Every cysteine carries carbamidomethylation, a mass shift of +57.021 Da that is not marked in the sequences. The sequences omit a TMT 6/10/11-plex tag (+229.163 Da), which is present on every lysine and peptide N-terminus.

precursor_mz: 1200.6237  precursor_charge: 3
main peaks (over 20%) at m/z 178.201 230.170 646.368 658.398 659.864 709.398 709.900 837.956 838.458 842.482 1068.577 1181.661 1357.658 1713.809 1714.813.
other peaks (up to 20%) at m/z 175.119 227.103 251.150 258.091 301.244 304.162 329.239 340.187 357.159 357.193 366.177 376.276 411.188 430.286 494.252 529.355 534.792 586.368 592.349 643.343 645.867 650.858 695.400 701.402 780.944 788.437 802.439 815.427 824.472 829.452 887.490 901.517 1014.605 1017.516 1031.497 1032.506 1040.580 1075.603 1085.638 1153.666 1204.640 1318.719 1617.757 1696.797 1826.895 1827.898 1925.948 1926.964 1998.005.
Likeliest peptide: VTVEPSPELHVWAVLPCVPQTSETAPLEER
Posterior probability: 99%
Mods: only the fixed ones | Elemental formula: C158[13C]4H256N39[15N]O50S | Cleavages seen: 19 of 29 | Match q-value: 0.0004 | Organism: Mus musculus | Neutral mass: 3598.849 Da | Residues whose order the peaks leave open: P5-S6, P7-E8, P16-V18, P19-T21, S22-E23, T24-A25, P26-E28
Fragment annotation: 175.119 [y(1)], 227.103 [int. EP], 230.170 [cleaved tag], 251.150 [int. LH], 258.091 [int. PC], 301.244 [a(1)], 304.162 [y(2)], 329.239 [b(1)], 340.187 [int. PEL], 357.159 [int. PCV], 357.193 [int. VWA], 411.188 [int. EPSP], 430.286 [b(2)], 494.252 [int. HVWA], 529.355 [b(3)], 643.343 [y(5)], 650.858 [b(10)-18^2], 658.398 [b(4)], 659.864 [b(10)^2], 709.398 [b(11)^2], 709.900 [b(11)^2 isotope], 802.439 [b(12)^2], 815.427 [y(7)], 824.472 [b(6)-18], 837.956 [b(13)^2], 838.458 [b(13)^2 isotope], 842.482 [b(6)], 887.490 [b(14)^2], 1031.497 [y(9)], 1032.506 [y(9) isotope], 1040.580 [a(8)], 1068.577 [b(8)], 1153.666 [a(9)], 1181.661 [b(9)], 1318.719 [b(10)], 1357.658 [y(12)], 1696.797 [y(15)-17], 1713.809 [y(15)], 1714.813 [y(15) isotope], 1826.895 [y(16)], 1827.898 [y(16) isotope], 1925.948 [y(17)], 1926.964 [y(17) isotope]

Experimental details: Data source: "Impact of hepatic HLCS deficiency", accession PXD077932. In terms of species, the sample is from Mus musculus. Experimental condition: run type: fraction series; material: liver; genotype: Hlcs floxed; time: 24 h fasted; tmt mix: eGFP-injected control and iCre-injected Hlcs liver knockout; fraction: 5. The protease used was trypsin. Note that the data were acquired on Orbitrap Fusion Lumos with HCD fragmentation.